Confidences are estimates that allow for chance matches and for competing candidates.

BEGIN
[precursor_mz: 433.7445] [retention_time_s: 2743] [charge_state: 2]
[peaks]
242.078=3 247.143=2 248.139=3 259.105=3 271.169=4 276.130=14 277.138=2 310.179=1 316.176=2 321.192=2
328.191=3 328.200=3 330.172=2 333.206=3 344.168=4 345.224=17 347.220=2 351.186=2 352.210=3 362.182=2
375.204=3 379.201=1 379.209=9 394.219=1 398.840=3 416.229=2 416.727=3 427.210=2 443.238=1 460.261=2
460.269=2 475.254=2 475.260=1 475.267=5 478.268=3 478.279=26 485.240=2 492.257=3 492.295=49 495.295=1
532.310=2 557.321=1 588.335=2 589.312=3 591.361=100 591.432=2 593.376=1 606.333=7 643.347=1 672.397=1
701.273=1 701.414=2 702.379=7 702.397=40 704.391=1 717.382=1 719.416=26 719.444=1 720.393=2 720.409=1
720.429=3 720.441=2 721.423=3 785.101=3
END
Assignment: FQVFGRI - very likely
Chemical formula: C42H63N11O9; Mass error: -7.6 ppm; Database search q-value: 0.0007; Taxon: Candidatus Lokiarchaeum; Measured neutral mass: 865.474 Da
Ions assigned: 345.22 [y3]; 492.30 [y4]; 591.36 [y5]; 719.42 [y6]; 276.13 [b2]; 375.20 [b3]; 328.20 [y3-NH3]; 475.27 [y4-NH3]; 702.40 [y6-NH3]; 259.11 [b2-NH3]; 717.38 [b6-H2O]; 248.14 [a2]; 247.14 [internal VF]; 460.27 [internal VFGR]

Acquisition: Source organism: Candidatus Lokiarchaeum ossiferum. Sample details: material: formaldehyde-crosslinked cell lysate; treatment: anti-Lokiactin antibody pull-down; extract: immunoprecipitation, on-bead digest. Enzymatic digestion was performed using trypsin. Note that the instrument was timsTOF HT.